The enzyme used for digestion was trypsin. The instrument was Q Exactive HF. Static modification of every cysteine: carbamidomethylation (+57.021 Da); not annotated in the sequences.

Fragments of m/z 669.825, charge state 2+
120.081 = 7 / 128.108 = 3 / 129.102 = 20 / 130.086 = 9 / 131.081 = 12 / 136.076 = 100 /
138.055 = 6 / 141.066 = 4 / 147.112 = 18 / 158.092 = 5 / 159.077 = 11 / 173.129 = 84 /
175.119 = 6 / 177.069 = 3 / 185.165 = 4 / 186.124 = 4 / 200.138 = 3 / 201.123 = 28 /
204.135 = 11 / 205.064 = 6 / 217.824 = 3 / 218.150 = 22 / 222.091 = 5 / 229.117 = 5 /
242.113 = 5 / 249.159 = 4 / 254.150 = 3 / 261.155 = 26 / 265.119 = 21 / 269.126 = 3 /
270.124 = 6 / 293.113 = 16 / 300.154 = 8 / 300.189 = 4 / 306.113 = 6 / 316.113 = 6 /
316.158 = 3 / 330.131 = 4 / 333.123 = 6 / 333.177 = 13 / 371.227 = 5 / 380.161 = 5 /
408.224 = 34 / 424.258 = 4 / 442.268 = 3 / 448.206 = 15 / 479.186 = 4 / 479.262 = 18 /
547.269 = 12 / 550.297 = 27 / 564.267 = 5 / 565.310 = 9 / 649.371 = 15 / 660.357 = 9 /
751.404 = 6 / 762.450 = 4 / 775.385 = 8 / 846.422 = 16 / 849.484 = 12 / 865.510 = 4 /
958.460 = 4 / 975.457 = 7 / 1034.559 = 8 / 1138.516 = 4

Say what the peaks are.
129.102 -> y1-H2O+, 130.086 -> y1-NH3+, 136.076 -> immonium Y, 147.112 -> y1+, 173.129 -> a2+, 200.138 -> y2-H2O+, 201.123 -> b2+, 218.150 -> y2+, 229.117 -> internal-DL, 265.119 -> internal-YE-CO, 293.113 -> internal-YE, 300.154 -> internal-ADL, 316.113 -> internal-EAD, 330.131 -> internal-VDD, 333.177 -> y3+, 448.206 -> y4+, 547.269 -> y5+, 564.267 -> b5+, 660.357 -> y6+, 775.385 -> y7+, 846.422 -> y8+, 975.457 -> y9+, 1138.516 -> y10+

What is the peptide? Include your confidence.
SLYEADLVDDAK
Match probability: 0.99
Looks chimeric with: SAM[Oxidation]GQSLVAAFGGK, 2+, precursor 670.34. Ions: 159.077 -> b2+, 204.135 -> y2+, 261.155 -> y3+, 306.113 -> b3+, 408.224 -> y4+, 479.262 -> y5+, 550.297 -> y6+, 649.371 -> y7+, 762.450 -> y8+, 849.484 -> y9+, 1034.559 -> y11+